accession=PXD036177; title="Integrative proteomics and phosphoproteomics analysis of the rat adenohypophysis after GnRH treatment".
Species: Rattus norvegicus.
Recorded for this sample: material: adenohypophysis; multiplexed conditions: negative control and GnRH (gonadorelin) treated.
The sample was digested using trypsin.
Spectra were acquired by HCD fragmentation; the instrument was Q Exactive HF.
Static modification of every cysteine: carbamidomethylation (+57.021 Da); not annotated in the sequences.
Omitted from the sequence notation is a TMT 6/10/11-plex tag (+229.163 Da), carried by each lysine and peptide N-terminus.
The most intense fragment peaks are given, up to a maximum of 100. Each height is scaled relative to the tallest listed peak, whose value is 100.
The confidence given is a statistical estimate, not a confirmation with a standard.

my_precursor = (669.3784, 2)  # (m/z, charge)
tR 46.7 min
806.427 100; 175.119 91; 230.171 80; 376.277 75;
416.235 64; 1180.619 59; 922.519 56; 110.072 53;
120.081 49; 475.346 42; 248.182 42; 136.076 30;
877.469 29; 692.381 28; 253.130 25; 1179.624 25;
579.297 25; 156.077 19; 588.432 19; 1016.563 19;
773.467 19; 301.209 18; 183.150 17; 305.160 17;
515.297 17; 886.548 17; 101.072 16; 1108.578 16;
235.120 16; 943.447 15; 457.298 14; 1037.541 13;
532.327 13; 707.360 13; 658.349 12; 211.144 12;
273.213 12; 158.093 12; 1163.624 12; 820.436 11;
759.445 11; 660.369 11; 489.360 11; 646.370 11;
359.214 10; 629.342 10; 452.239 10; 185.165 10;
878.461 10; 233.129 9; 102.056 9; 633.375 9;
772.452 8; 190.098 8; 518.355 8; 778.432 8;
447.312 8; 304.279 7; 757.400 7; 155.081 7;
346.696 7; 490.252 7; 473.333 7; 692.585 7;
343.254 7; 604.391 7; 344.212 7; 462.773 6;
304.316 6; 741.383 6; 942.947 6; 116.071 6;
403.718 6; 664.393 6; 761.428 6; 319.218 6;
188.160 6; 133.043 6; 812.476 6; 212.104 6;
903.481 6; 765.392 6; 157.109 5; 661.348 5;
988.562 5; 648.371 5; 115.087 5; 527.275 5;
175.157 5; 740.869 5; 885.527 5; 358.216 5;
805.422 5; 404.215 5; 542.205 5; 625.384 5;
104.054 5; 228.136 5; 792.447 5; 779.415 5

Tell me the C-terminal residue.
Arginine, symbol R.

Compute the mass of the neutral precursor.
In daltons, 1336.742, from (m/z − 1.00728) × 2.

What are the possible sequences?
ADYLNPLFR, near certain, 99%

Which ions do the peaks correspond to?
{"b5": 806.427, "y1": 175.119, "intact tag": 230.171, "b2": 416.235, "y7": 922.519, "imm(F)": 120.081, "imm(Y)": 136.076, "b4": 692.381, "b3": 579.297, "b7": 1016.563, "b1": 301.209, "y2-NH3": 305.160, "y4-NH3": 515.297, "y8": 1037.541, "y4": 532.327, "a1": 273.213, "y1-NH3": 158.093, "b8": 1163.624, "y6": 759.445, "precursor-H2O 2+": 660.369, "y5": 646.370, "y5-NH3": 629.342, "a5": 778.432, "a4": 664.393, "b6": 903.481, "y1-H2O": 157.109, "a7": 988.562, "internal PLF": 358.216}

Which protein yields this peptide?
Myotubularin related protein 7 (Mtmr7, A0A8I6GGY0), residues 492 to 500.

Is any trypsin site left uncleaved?
The peptide contains none.